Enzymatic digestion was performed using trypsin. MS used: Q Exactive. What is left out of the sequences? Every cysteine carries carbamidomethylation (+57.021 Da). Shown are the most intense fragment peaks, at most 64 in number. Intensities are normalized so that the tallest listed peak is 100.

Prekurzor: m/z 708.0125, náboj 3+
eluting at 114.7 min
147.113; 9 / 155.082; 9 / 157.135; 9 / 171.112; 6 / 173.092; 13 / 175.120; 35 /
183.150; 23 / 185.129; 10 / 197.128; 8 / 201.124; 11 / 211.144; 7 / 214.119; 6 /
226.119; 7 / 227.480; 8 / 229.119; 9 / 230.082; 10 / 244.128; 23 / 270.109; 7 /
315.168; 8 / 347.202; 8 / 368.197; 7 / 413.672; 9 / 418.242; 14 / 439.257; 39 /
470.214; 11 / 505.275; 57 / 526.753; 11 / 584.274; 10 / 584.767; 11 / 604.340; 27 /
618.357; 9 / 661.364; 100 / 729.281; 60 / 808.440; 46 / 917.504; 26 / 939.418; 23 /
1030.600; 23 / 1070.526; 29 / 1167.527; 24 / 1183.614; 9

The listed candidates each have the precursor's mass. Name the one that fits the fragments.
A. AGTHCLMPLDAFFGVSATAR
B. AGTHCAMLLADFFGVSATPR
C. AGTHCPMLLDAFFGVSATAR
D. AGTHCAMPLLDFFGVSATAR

D

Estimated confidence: confident
Peak identities: 155.082 is AT-H2O internal, 173.092 is AT internal, 175.120 is y1, 183.150 is PL-CO internal, 201.124 is LD-CO internal, 211.144 is PL internal, 226.119 is GVS-H2O internal, 229.119 is LD internal, 244.128 is GVS internal, 315.168 is GVSA internal, 347.202 is y3, 413.672 is b8²⁺, 418.242 is y4, 439.257 is PLLD internal, 470.214 is b9²⁺, 505.275 is y5, 526.753 is b10²⁺, 584.274 is b11²⁺, 604.340 is y6, 661.364 is y7, 729.281 is b7, 808.440 is y8, 939.418 is b9, 1070.526 is y10, 1167.527 is b11, 1183.614 is y11